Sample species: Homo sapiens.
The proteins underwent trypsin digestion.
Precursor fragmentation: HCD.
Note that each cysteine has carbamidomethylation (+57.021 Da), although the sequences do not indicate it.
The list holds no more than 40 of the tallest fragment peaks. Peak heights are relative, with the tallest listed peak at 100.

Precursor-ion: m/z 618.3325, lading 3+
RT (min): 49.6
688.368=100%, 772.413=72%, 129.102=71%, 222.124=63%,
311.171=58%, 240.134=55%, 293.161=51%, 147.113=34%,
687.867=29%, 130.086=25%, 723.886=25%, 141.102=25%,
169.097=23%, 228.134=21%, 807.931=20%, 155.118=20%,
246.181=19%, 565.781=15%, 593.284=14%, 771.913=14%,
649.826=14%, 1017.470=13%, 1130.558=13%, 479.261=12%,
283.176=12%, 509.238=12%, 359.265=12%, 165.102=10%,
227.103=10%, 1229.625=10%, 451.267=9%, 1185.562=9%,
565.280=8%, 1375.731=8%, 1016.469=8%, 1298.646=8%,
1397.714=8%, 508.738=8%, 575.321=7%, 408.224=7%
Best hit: (pyro)-QKAPAPELDRFEELVK
ID confidence: 0.90
PTMs: cyclisation to pyroglutamate on the N-terminus | Calculated monoisotopic mass: 1851.9731 Da | Precursor error: +1.4 ppm | Matched intensity: 56% | Bonds covered: 7 of 15 | Source protein: UPF0193 protein EVG1 (C22orf23, Q9BZE7) | Organism: Homo sapiens
Annotated peaks: y1-18 129.102, b2-18 222.124, b3 311.171, b2 240.134, b3-18 293.161, y1 147.113, y11^2 687.867, y1-17 130.086, int AP-28 141.102, int AP 169.097, y2 246.181, y13^2 771.913, b5 479.261, a3 283.176, y3 359.265, int PE 227.103, a5 451.267, b4 408.224